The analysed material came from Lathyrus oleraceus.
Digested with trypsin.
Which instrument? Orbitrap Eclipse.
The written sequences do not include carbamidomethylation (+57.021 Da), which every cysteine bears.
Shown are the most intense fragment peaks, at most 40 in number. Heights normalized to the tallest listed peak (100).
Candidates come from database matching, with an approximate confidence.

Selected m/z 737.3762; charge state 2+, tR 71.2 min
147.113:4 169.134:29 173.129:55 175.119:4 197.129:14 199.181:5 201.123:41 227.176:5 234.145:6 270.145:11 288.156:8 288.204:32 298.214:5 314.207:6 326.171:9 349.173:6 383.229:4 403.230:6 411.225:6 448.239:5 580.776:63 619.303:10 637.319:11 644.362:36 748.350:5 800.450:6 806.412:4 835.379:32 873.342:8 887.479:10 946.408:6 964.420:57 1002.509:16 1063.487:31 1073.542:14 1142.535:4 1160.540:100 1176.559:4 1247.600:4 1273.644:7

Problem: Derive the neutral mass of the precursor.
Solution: 1472.738 Da, i.e. (m/z − 1.00728) × 2.

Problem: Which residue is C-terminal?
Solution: R, arginine.

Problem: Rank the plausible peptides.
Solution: SLLPVESETDDLR
Match confidence: 0.99

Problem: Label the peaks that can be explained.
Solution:
y10 1160.540
y10^2 580.776
y8 964.420
a2 173.129
b2 201.123
y2 288.204
y7 835.379
y9 1063.487
int(PV-28) 169.134
int(PV) 197.129
y11^2 637.319
y5 619.303
int(PVE) 326.171
y8-18 946.408
b3 314.207
y3 403.230
int(LL) 227.176
y6 748.350
int(LL-28) 199.181
y10-18 1142.535
y1 175.119